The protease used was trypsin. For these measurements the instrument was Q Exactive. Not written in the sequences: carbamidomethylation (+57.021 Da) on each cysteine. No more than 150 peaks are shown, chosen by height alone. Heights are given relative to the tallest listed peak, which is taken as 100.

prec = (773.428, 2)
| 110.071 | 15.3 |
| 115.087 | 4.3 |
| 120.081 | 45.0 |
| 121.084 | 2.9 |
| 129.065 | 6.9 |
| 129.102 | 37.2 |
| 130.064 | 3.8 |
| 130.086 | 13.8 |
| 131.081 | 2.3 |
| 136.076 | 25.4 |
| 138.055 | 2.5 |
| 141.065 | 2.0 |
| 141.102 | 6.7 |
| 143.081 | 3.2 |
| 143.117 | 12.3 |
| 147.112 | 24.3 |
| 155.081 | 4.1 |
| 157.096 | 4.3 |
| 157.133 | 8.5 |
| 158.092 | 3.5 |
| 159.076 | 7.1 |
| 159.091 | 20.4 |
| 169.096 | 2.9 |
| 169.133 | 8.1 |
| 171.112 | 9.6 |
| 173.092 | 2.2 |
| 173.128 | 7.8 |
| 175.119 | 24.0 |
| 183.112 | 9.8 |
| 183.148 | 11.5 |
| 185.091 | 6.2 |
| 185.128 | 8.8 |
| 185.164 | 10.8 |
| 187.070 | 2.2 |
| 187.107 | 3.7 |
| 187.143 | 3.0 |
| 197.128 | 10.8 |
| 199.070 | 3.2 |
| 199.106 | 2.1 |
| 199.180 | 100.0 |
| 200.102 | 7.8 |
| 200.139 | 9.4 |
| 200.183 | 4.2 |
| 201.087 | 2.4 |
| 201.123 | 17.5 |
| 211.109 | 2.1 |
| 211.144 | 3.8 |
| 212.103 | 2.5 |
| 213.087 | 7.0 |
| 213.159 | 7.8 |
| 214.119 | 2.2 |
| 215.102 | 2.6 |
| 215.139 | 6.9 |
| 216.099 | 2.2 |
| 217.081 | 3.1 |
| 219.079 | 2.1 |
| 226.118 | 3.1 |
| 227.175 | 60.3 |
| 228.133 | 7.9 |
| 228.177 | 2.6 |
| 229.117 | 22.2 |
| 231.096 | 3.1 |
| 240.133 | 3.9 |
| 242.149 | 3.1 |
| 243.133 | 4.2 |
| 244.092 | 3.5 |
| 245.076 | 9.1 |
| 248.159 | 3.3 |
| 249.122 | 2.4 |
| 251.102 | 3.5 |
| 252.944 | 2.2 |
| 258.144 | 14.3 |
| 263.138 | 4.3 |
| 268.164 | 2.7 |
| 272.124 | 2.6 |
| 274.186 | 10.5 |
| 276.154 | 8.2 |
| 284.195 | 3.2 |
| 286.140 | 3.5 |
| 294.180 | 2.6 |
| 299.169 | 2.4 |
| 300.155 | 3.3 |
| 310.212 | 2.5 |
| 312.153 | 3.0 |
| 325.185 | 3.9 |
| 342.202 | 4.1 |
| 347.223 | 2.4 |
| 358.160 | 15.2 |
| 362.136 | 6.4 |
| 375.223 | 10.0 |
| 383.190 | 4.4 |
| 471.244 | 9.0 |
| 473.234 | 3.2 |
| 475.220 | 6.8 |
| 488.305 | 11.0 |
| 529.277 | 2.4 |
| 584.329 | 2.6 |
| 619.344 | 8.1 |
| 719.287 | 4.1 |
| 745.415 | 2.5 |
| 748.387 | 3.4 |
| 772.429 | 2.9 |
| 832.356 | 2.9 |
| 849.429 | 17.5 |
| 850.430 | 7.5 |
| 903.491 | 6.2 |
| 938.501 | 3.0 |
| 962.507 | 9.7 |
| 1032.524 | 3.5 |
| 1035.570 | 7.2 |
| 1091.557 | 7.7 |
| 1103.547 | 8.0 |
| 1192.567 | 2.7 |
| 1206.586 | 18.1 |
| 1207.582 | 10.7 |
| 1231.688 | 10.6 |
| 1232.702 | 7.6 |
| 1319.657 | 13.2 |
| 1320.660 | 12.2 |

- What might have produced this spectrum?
  ILLDELTEMLVEK
Confidence: firm

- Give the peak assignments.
  147.112 y1, 276.154 y2, 375.223 y3, 488.305 y4, 619.344 y5, 748.387 y6, 849.429 y7, 962.507 y8, 1091.557 y9, 1206.586 y10, 1319.657 y11, 227.175 b2, 584.329 b5, 129.102 y1-H2O, 130.086 y1-NH3, 258.144 y2-H2O, 199.180 a2, 342.202 LLD internal, 358.160 LDE internal, 362.136 TEM internal, 471.244 LLDE internal, 475.220 LTEM internal, 200.183 a2+i, 228.177 b2+i, 850.430 y7+i, 1207.582 y10+i, 1320.660 y11+i

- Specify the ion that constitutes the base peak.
  The ion a2 accounts for m/z 199.180: the first 2 residues (IL), charge 1+, minus CO.